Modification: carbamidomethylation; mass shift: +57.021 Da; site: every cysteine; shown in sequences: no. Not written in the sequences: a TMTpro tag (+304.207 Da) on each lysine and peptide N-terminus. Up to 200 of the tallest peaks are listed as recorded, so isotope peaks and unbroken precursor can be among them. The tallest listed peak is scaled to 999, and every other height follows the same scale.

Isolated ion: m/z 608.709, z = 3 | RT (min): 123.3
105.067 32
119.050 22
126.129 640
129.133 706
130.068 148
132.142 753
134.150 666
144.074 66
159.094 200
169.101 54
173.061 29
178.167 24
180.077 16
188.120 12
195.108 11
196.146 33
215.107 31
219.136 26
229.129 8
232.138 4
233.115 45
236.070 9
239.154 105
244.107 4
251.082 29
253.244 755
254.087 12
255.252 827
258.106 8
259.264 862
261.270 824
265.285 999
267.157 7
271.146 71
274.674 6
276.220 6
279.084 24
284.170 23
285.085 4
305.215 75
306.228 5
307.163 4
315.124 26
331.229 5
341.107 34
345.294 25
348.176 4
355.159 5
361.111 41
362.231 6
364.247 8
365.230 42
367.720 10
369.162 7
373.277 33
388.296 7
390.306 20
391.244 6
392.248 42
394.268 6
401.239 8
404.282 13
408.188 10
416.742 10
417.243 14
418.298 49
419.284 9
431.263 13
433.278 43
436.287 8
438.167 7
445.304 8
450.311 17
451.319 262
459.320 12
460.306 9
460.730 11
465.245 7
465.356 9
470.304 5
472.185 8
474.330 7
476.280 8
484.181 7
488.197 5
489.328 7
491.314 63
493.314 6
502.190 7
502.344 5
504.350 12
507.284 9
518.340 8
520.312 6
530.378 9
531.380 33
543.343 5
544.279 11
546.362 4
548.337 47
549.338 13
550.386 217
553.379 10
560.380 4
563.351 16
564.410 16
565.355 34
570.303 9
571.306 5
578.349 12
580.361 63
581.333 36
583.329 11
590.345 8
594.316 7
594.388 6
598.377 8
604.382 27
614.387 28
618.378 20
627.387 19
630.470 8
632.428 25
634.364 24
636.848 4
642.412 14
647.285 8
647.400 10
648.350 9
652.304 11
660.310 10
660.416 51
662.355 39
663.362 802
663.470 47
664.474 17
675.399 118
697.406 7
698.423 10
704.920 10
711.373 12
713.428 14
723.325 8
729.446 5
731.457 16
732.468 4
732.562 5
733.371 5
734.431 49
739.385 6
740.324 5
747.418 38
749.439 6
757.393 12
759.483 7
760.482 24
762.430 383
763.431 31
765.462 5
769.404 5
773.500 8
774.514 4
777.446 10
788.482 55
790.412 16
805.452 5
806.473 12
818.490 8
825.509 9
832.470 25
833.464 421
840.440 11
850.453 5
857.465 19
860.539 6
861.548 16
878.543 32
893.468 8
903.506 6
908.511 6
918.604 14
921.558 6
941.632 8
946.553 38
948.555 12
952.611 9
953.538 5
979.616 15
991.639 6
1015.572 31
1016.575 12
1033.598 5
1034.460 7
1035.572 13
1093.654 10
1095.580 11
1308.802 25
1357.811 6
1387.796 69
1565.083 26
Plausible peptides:
* SVGDVALSQIVK, high, 99%
PTMs: only the fixed ones; Formula: C69[13C]14H144N16[15N]4O24; Bonds covered: 10 of 11; Precursor neutral mass: 1823.105 Da; Residues the ladder does not order: S8-Q9
Annotation: y1 (451.319) | y2 (550.386) | y3 (663.470) | y6 (991.639) | b1 (392.248) | b2 (491.314) | b3 (548.337) | b4 (663.362) | b5 (762.430) | b6 (833.464) | b7 (946.553) | b8-H2O (1015.572) | a1 (364.247) | a5 (734.431) | intact tag (305.215) | reporter (126.129) | reporter (129.133) | reporter (132.142) | reporter (134.150) | b3 isotope (549.338) | y3 isotope (664.474) | b5 isotope (763.431) | b8-H2O isotope (1016.575)

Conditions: This sample is of Cricetulus griseus origin. The proteins were cleaved with trypsin. The instrument in this experiment was timsTOF Pro.